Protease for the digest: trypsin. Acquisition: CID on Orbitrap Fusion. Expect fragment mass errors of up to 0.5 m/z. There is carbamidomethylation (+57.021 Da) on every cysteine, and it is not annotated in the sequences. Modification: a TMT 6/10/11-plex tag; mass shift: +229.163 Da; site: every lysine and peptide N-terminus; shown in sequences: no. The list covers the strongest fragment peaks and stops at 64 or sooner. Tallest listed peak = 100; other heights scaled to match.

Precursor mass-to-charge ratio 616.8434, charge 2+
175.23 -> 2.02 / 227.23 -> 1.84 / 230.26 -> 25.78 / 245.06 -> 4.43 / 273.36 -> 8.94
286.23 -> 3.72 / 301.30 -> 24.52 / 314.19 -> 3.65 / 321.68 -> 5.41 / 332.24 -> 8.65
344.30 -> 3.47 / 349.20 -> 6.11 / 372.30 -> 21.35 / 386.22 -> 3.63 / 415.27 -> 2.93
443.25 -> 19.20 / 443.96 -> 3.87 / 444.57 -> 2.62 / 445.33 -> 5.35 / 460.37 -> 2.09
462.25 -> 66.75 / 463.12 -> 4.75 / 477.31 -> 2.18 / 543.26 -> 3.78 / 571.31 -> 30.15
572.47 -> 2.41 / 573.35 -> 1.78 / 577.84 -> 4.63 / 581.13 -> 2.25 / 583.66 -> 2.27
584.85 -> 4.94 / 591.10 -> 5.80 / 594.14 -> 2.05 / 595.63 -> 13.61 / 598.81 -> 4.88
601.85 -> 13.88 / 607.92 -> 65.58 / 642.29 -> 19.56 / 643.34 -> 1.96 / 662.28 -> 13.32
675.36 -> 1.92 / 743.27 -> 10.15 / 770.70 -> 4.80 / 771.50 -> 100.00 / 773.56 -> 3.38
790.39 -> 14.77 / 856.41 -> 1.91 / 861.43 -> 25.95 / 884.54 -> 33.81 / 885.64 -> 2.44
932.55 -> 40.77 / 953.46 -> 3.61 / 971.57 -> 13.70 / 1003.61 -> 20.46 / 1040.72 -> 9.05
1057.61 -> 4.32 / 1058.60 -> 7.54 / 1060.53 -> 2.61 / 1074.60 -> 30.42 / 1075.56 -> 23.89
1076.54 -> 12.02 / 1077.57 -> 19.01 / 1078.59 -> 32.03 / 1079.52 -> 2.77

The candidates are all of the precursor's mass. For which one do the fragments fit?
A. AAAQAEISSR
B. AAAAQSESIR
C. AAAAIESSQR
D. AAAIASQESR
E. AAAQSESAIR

Select A (AAAQAEISSR).

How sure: confident
Peak annotations: {"175.23": "y1", "245.06": "y2-NH3", "273.36": "a1", "301.30": "b1", "344.30": "a2", "349.20": "y3", "372.30": "b2", "415.27": "a3", "443.25": "b3", "445.33": "y4-NH3", "462.25": "y4", "463.12": "y4 13C", "543.26": "a4", "571.31": "b4", "572.47": "b4 13C", "607.92": "precursor-H2O²⁺", "642.29": "b5", "643.34": "b5 13C", "662.28": "y6", "771.50": "b6", "790.39": "y7", "861.43": "y8", "884.54": "b7", "885.64": "b7 13C", "932.55": "y9", "953.46": "b8-H2O", "971.57": "b8", "1040.72": "b9-H2O", "1058.60": "b9"}